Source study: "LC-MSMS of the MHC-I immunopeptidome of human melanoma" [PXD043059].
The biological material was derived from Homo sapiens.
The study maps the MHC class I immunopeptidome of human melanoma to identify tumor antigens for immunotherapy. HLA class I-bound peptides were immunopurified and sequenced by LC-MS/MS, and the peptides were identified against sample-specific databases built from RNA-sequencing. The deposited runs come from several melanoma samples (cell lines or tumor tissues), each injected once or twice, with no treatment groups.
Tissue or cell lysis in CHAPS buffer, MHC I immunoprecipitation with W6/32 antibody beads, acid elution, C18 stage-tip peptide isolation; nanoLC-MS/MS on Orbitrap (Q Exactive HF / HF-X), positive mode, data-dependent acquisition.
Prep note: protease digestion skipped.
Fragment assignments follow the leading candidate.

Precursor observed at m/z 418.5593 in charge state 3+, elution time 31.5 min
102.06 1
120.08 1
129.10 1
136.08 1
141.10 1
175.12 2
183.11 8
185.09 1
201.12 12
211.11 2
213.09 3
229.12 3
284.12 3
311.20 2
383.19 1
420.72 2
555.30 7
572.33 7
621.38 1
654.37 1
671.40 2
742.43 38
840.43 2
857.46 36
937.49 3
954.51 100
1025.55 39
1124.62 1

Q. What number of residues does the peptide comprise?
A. It contains 12 residues.

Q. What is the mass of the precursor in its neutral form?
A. Take the m/z, subtract 1.00728, multiply what remains by 3, and you get 1252.656 Da.

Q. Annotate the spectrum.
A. 175.12 is y1, 572.33 is y5, 671.40 is y6, 742.43 is y7, 857.46 is y8, 954.51 is y9, 1025.55 is y10, 1124.62 is y11, 229.12 is b2, 555.30 is y5-NH3, 654.37 is y6-NH3, 840.43 is y8-NH3, 420.72 is y8-NH3^2, 937.49 is y9-NH3, 211.11 is b2-H2O, 102.06 is a1, 201.12 is a2, 185.09 is internal PD-CO, 213.09 is internal PD, 284.12 is internal APD, 383.19 is internal VAPD

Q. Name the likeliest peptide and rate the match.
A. EVAPDAVPRSGR
Match confidence: 99%

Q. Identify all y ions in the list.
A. y1, y5, y6, y7, y8, y9, y10 and y11.

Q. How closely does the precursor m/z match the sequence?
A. The m/z calculates to 418.5581, so the error is +2.9 ppm.

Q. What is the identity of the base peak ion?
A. The ion y9 gives the peak at m/z 954.51; it corresponds to the last 9 residues (PDAVPRSGR), charge 1+.